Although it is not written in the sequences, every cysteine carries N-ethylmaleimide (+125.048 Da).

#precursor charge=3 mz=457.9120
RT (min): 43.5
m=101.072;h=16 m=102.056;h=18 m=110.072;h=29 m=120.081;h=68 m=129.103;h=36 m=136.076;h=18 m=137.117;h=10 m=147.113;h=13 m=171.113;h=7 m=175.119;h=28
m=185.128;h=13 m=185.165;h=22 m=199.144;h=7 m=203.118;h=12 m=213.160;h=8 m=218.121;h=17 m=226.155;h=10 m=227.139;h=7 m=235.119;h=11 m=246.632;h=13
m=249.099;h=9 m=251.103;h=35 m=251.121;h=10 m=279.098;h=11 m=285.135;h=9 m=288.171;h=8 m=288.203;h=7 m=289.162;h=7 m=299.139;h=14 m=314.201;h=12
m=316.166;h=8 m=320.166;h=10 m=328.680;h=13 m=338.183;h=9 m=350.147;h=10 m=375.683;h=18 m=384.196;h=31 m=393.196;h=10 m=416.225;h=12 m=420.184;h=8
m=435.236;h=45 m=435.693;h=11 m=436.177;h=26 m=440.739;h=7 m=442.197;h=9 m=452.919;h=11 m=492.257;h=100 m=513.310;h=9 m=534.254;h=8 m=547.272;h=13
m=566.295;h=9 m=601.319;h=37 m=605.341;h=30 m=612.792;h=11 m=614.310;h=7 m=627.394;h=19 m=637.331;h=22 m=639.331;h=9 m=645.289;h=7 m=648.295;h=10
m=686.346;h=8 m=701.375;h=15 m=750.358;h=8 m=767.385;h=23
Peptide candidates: {"KPHFEQLGPYR": 0.99}
Modifications: none
Elemental formula: C64H94N18O16
Mass error: +3.4 ppm
Share of listed intensity explained: 50%
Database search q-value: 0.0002
Observed mass: 1370.714 Da
Residues whose order the peaks leave open: K1-P2, H3-E5
Fragment assignments: Q immonium = 101.072; E immonium = 102.056; H immonium = 110.072; F immonium = 120.081; Y immonium = 136.076; internal LG = 171.113; y1 = 175.119; y3(2+) = 218.121; b2 = 226.155; internal PH = 235.119; y4(2+) = 246.632; internal HF = 285.135; b5(2+) = 320.166; y2 = 338.183; b6-NH3(2+) = 375.683; b6(2+) = 384.196; y3 = 435.236; b7(2+) = 440.739; y4 = 492.257; y5 = 605.341; b5 = 639.331; b6-NH3 = 750.358; b6 = 767.385

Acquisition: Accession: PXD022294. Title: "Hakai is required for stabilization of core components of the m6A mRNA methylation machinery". Sample from Drosophila melanogaster. Sample details: strain: S2R+; material: cells; silac mix: Hakai knockdown (heavy) vs lacZ control knockdown (light), forward. Protease: trypsin. Precursors were fragmented using HCD; instrument: Q Exactive Plus.